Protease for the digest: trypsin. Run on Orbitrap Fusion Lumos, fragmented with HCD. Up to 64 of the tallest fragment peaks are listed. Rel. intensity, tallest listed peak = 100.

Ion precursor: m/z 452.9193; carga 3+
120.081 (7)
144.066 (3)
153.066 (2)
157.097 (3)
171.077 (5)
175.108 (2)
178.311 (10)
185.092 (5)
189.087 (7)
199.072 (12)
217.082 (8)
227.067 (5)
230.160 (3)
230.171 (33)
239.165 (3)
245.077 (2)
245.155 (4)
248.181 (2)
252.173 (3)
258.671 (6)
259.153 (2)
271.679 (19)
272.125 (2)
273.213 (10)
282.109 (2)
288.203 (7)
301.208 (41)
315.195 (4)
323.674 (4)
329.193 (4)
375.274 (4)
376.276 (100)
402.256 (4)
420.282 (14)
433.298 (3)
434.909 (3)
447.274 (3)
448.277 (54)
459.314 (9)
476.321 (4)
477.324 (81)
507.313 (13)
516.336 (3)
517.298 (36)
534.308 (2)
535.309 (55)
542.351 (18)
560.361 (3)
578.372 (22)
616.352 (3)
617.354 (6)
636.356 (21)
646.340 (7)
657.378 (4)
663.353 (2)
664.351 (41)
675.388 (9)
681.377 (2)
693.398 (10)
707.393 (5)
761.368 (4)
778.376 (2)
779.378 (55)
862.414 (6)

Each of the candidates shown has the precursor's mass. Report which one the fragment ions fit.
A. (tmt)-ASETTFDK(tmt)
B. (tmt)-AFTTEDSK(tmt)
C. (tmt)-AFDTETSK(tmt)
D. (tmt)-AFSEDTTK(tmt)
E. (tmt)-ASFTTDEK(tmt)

Answer D: (tmt)-AFSEDTTK(tmt). The b and y ions that match come to 2 for A, 3 for B, 5 for C, 10 for D and 4 for E.

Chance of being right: 99%
Labelled peaks:
| m/z | ion |
|---|---|
| 120.081 | immonium F |
| 189.087 | internal SE-28 |
| 199.072 | internal SE-18 |
| 217.082 | internal SE |
| 227.067 | internal ED-18 |
| 230.160 | y2-18^2 |
| 230.171 | tag ion |
| 239.165 | y2^2 |
| 245.077 | internal ED |
| 273.213 | a1 |
| 301.208 | b1 |
| 376.276 | y1 |
| 420.282 | a2 |
| 448.277 | b2 |
| 459.314 | y2-18 |
| 477.324 | y2 |
| 507.313 | a3 |
| 517.298 | b3-18 |
| 535.309 | b3 |
| 560.361 | y3-18 |
| 578.372 | y3 |
| 636.356 | a4 |
| 646.340 | b4-18 |
| 664.351 | b4 |
| 675.388 | y4-18 |
| 693.398 | y4 |
| 761.368 | b5-18 |
| 779.378 | b5 |
| 862.414 | b6-18 |